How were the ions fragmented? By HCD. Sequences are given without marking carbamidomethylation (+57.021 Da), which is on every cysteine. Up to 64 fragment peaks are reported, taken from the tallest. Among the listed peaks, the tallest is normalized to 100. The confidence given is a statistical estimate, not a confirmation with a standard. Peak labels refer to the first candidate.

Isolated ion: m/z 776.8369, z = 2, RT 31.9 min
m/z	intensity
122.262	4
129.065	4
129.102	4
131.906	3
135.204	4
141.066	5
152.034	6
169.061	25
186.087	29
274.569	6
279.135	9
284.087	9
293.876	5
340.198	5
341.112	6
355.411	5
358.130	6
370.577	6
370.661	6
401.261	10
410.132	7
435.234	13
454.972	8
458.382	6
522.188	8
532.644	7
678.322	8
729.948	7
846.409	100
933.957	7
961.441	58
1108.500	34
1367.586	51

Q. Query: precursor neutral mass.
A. 1551.659 Da; that is (m/z − 1.00728) times 2.

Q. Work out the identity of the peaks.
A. 279.135 is y2 +PY, 435.234 is y3 +R, 678.322 is y5 +NE, 846.409 is y7 +AP, 961.441 is y8 +D, 1108.500 is y9 +F, 1367.586 is y12 +N(deam)GS, 186.087 is b2 +GQ, 358.130 is b4 +N(deam)G, 169.061 is b2-NH3, 284.087 is b3-NH3, 341.112 is b4-NH3

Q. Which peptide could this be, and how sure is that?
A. GQN(deam)GSFDAPNERPY (prob. 0.98)

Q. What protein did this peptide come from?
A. CD83 antigen (CD83, Q01151), residues 77 to 90.

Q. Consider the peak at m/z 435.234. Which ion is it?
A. The signal at m/z 435.234 is annotated y3: the last 3 residues (RPY), charge 1+.

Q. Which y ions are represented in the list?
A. y2, y3, y5, y7, y8, y9 and y12.